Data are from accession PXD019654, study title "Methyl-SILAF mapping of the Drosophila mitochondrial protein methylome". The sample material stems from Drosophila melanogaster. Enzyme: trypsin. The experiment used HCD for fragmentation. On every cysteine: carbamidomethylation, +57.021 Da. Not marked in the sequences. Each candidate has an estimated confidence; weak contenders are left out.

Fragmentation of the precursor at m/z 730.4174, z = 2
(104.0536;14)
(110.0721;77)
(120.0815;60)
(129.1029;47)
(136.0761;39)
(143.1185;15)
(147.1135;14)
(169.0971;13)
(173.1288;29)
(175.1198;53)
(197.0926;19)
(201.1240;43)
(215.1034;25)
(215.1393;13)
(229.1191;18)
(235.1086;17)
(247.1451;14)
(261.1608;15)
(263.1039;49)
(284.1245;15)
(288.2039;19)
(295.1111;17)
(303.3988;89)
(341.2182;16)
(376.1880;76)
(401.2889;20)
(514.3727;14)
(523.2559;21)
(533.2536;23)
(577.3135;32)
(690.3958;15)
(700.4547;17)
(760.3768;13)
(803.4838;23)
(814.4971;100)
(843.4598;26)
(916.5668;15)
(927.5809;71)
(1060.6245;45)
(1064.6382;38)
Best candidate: SLAQGSILLGTMIR (prob. 90%)
Modified residues: none; Mass error: -1.8 ppm; Matched intensity: 22%; Bond coverage: 8 of 13; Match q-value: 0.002
Peak identities:
immonium M 104.0536
a2+ 173.1288
y1+ 175.1198
b2+ 201.1240
y2+ 288.2039
y5+ 577.3135
y6+ 690.3958
y7+ 803.4838
y8+ 916.5668
y10+ 1060.6245